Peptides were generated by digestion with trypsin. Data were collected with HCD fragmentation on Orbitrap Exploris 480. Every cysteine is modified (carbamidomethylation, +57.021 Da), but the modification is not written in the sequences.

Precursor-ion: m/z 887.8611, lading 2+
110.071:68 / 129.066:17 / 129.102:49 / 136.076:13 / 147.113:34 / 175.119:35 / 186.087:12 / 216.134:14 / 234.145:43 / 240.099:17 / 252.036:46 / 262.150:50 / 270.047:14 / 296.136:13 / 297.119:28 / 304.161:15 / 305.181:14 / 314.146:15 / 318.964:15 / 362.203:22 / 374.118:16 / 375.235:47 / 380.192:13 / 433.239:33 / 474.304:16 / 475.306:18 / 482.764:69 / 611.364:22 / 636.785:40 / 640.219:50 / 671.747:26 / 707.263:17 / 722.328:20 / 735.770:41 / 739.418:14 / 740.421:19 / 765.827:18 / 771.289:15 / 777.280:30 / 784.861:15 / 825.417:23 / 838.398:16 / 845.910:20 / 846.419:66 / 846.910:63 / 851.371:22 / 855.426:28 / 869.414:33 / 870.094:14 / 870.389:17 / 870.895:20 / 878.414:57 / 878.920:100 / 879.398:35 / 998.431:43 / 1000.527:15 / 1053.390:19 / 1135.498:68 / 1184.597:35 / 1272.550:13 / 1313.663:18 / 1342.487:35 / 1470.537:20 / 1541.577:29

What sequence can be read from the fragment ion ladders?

The precursor appears at m/z 887.8611 with charge 2+; its neutral mass is 1773.708 Da.

Starting from water plus a proton (19.018), the y series reads from the C-terminus:
y1 147.113: +128.095 = K
y2 234.145: +87.032 = S
y3 305.181: +71.036 = A
y4 362.203: +57.022 = G
y5 433.239: +71.036 = A
y 722.328: +289.089 = possibly C(+57.02) + E (order not shown)
y 851.371: +129.043 = E
y 998.431: +147.060 = F
y 1135.498: +137.067 = H
y 1272.550: +137.052 = H
From the final y ion to the full peptide (MH+): 502.16 = residues left unassigned

With a proton (1.007) as the starting point, the b ladder from the N-terminus reads:
b 374.118: +373.111 = residues left unassigned
b 640.219: +266.101 = possibly E + H (order not shown)
b 777.280: +137.061 = H
b 1053.390: +276.110 = possibly E + F (order not shown)
b 1342.487: +289.097 = residues left unassigned
b 1470.537: +128.050 = possibly Q, or A + G (order not shown)
b 1541.577: +71.040 = A
Delta (MH+ - H2O - last b): 215.13 = possibly K + S (order not shown)

b 374.118 plus y 1272.550 differs from the neutral mass plus two protons by 129.05 = E

These steps get as far as [373.111 Da]EHHFE[289.097 Da]AGASK, leaving the gaps open.

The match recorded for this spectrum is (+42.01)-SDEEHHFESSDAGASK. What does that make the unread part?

(+42.01)-SDE accounts for the 373.111 gap (calc. 373.112).
SSD accounts for the 289.097 gap (calc. 289.091).
Total: 1773.708 Da calculated, 1773.708 Da from the precursor.

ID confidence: very high
Fragment matches: 110.07 H immonium; 129.10 y(1)-H2O; 147.11 y(1); 216.13 y(2)-H2O; 234.15 y(2); 305.18 y(3); 362.20 y(4); 374.12 b(3); 433.24 y(5); 636.79 y(12) 2+; 640.22 b(5); 671.75 b(11) 2+; 707.26 b(12) 2+; 722.33 y(8); 735.77 b(13) 2+; 765.83 y(14) 2+; 771.29 b(14) 2+; 777.28 b(6); 851.37 y(9); 998.43 y(10); 1053.39 b(8); 1135.50 y(11); 1272.55 y(12); 1342.49 b(11); 1470.54 b(13); 1541.58 b(14)